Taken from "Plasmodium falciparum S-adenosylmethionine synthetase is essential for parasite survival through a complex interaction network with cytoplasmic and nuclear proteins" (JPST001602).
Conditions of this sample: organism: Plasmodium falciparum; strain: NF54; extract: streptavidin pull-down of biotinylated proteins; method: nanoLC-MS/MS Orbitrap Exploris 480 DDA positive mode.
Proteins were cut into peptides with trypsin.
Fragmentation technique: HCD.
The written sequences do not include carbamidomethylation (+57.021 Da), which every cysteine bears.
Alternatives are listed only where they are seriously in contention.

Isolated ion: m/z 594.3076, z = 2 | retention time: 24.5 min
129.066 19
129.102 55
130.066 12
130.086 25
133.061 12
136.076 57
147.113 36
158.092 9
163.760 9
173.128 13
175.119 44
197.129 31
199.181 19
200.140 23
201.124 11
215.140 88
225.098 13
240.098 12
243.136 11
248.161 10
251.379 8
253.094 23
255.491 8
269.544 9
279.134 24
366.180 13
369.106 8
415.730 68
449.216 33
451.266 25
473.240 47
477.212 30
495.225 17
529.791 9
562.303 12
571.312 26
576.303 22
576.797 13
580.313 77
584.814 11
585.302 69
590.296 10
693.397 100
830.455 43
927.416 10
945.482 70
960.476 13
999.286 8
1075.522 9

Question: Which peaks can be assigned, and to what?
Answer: 175.119 y1 | 451.266 y3 | 580.313 y4 | 693.397 y5 | 830.455 y6 | 415.730 y6^2 | 945.482 y7 | 473.240 y7^2 | 529.791 y8^2 | 243.136 b2 | 495.225 b4 | 158.092 y1-17 | 562.303 y4-18 | 477.212 b4-18 | 590.296 b5-18 | 215.140 a2 | 585.302 parent-18^2 | 225.098 DH-28 internal | 253.094 DH internal | 366.180 IDH internal | 136.076 Y immonium

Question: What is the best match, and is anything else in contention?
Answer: {"EIDHLEYLR": 0.99}

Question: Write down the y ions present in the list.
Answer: y1, y3, y4, y5, y6, y7 and y8.